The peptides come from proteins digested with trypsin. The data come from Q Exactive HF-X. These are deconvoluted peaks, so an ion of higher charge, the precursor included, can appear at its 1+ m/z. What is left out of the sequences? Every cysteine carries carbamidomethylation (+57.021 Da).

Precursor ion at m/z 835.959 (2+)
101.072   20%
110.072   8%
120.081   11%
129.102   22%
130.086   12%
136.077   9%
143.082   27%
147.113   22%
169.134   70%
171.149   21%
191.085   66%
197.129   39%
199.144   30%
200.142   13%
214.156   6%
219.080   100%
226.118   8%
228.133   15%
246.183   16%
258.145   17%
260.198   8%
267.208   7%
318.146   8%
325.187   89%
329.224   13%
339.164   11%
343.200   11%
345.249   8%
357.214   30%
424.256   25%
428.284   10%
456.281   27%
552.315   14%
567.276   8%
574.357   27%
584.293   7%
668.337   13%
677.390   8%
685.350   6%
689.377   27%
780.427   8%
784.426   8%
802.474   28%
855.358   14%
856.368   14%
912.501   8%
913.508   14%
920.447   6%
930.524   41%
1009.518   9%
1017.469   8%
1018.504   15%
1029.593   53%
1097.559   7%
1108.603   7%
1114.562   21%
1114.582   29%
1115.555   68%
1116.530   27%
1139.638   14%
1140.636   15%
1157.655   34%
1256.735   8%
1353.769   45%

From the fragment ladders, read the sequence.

The neutral mass is 1669.903 Da for the 2+ precursor at m/z 835.959.

Reading the y ions from the C-terminus, with water plus a proton (19.018) as the start:
y1 147.113: +128.095 = K
y2 246.183: +99.070 = V
y3 345.249: +99.066 = V
y5 574.357: +229.108 = tentatively Q + T, order unknown
y6 689.377: +115.020 = D
y7 802.474: +113.097 = L/I
y8 930.524: +128.050 = Q
y9 1029.593: +99.069 = V
y10 1157.655: +128.062 = Q
y11 1256.735: +99.080 = V
y12 1353.769: +97.034 = P
Delta mass, final y ion to intact peptide (MH+): 317.14 = an unresolved gap

b ladder from the N-terminus, baseline proton = 1.007:
b2 219.080: +218.073 = tentatively A + M(+15.99), or M + S, order unknown
b3 318.146: +99.066 = V
b 1097.559: +779.413 = an unresolved gap

That gives [gap 218.073]VPVQVQLD[gap 229.108]VVK; these steps do not settle the rest. Any L could be I.

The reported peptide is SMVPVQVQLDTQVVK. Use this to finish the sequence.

- SM: calculated 218.073, observed 218.073
- TQ: calculated 229.106, observed 229.108
Peptide mass: 1669.907 Da (calculated).

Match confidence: high
Assigned peaks:
219.080,b2
325.187,internal PVQ
169.134,internal VP-CO
191.085,a2
1029.593,y9
1353.769,y12
930.524,y8
197.129,internal VP
1157.655,y10
199.144,internal VV
802.474,y7
689.377,y6
574.357,y5
456.281,y4-NH3
424.256,internal VPVQ
129.102,y1-H2O
147.113,y1
171.149,internal VV-CO
101.072,imm Q
246.183,y2
1140.636,y10-NH3
228.133,internal VQ
552.315,internal PVQVQ
913.508,y8-NH3
1139.638,y10-H2O
130.086,y1-NH3
677.390,y12^2+
912.501,y8-H2O
318.146,b3
1256.735,y11
345.249,y3
1097.559,b10